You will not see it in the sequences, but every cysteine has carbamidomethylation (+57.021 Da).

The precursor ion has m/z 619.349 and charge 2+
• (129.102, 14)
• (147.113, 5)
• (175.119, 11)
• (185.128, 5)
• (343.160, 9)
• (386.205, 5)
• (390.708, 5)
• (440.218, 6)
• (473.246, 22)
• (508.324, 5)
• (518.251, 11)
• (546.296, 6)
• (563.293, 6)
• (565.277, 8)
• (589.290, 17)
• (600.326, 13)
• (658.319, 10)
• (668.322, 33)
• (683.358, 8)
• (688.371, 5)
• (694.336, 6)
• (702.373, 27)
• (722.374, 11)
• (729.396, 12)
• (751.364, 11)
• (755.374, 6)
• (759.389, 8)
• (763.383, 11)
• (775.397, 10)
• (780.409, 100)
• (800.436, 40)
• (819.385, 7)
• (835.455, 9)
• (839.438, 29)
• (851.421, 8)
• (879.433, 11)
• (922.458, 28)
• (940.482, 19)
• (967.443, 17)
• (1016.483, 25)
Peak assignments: 147.113 y1; 518.251 y4; 589.290 y5; 702.373 y6; 839.438 y7; 940.482 y8; 185.128 b2; 835.455 b8; 546.296 b10++; 129.102 y1-H2O; 386.205 y3-NH3; 922.458 y8-H2O
Hits:
1. LALTHLADQQK	confident, 99%
Explained intensity: 29%
Backbone bonds with an ion: 8 of 10
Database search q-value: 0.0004
Source protein: Uncharacterized protein (PPAR00522_LOCUS1471, A0A7S0Y7V1)
Residues: 171-181
Measured neutral mass: 1236.683 Da
Order not fixed by the main ion series: L1-A2

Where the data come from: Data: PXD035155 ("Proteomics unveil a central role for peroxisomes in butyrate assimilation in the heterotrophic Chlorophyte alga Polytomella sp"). Origin (species): Polytomella sp. SAG 198.80. Sample conditions: strain: SAG 198.80; material: cells; medium: HAP medium with acetate (1 gC/L); time: exponential growth phase. Digestion: trypsin. The instrument was Q Exactive HF.